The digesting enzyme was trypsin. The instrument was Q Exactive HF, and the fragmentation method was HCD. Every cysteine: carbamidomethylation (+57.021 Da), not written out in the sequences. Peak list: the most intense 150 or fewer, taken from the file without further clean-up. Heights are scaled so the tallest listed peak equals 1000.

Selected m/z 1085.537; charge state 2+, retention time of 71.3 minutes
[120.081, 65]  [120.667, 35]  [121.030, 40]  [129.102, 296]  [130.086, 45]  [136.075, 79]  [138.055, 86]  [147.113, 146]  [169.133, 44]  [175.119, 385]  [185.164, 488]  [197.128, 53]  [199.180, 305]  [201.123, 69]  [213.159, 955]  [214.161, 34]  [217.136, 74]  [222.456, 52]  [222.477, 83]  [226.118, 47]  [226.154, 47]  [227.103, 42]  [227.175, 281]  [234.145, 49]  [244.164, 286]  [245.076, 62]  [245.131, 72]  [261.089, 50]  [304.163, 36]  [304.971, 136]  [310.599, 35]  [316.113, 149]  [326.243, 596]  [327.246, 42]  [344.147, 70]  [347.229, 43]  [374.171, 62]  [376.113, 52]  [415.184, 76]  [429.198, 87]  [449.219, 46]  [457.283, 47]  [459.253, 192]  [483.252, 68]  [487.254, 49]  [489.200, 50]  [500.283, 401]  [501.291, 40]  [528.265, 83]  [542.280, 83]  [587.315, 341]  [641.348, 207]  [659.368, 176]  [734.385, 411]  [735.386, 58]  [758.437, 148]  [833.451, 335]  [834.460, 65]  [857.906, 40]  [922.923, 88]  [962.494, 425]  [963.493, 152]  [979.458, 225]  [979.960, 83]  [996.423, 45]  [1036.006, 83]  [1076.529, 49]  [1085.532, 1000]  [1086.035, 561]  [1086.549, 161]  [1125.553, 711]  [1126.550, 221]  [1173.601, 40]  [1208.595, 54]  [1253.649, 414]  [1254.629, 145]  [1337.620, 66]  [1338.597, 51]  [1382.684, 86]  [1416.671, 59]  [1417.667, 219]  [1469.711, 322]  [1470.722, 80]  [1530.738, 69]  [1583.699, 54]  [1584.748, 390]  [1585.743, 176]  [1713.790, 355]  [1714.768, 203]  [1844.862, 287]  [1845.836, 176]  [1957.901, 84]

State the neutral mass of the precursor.
2169.059 Da [(m/z − 1.00728) × 2].

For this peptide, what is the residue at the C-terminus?
R = arginine.

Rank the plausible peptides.
VLLMEDSEKYEVFSPVER, probability 99%

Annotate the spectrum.
ion	m/z
imm. F	120.081
imm. Y	136.075
internal-PV-CO	169.133
y1	175.119
a2	185.164
internal-PV	197.128
internal-LL-CO	199.180
b2	213.159
b2 iso1	214.161
internal-LM-CO	217.136
internal-LL	227.175
internal-ED	245.076
internal-LM	245.131
internal-ME	261.089
y2	304.163
b3	326.243
b3 iso1	327.246
internal-LME	374.171
internal-MED	376.113
b4	457.283
y4-NH3	483.252
internal-LMED	489.200
y4	500.283
y4 iso1	501.291
y5	587.315
y6	734.385
y6 iso1	735.386
y7	833.451
y7 iso1	834.460
y15++	922.923
y8	962.494
y8 iso1	963.493
y16++	979.458
y16++ iso1	979.960
y17++	1036.006
parent-H2O++	1076.529
parent++	1085.532
parent++ iso1	1086.035
y9	1125.553
y9 iso1	1126.550
b10	1208.595
y10	1253.649
b11	1337.620
y11	1382.684
y12	1469.711
y12 iso1	1470.722
y13	1584.748
y13 iso1	1585.743
y14	1713.790
y16	1957.901

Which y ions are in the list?
y1, y2, y4, y5, y6, y7, y8, y9, y10, y11, y12, y13, y14, y15, y16 and y17.